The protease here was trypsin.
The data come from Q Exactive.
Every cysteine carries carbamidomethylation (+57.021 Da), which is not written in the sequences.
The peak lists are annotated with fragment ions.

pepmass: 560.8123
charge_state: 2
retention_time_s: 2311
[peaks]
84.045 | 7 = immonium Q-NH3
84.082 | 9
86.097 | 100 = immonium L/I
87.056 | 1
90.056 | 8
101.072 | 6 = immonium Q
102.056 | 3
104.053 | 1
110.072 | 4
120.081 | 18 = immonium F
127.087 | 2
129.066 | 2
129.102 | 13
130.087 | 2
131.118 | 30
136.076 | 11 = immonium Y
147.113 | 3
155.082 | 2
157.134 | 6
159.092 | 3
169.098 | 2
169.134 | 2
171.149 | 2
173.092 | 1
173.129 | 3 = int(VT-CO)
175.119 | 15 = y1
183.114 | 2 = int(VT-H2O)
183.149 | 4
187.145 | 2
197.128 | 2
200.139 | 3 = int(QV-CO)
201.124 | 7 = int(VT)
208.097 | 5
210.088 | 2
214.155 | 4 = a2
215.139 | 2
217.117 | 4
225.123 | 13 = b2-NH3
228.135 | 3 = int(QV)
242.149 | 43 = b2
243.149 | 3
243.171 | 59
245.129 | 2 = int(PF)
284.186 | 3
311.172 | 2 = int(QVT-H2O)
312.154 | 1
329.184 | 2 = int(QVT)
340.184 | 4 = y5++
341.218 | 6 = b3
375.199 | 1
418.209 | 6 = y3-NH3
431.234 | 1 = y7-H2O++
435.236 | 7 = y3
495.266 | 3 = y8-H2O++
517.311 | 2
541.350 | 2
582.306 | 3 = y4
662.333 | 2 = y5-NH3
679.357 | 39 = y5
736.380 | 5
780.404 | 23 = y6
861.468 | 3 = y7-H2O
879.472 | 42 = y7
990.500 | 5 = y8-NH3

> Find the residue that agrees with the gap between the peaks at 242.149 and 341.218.
Spacing 99.069 -> valine (V), residue mass 99.068.

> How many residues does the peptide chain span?
The peptide is 9 residues long.

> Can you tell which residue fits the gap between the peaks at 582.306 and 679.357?
The residue matching the gap of 97.051 is proline (P), residue mass 97.053.

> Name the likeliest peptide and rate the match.
LQVTPFPYR, very strong

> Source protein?
Outer membrane protein beta-barrel domain-containing protein (MXAN_7032, Q1CWS8), residues 229 to 237.

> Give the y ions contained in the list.
y1, y3, y4, y5, y6 and y7.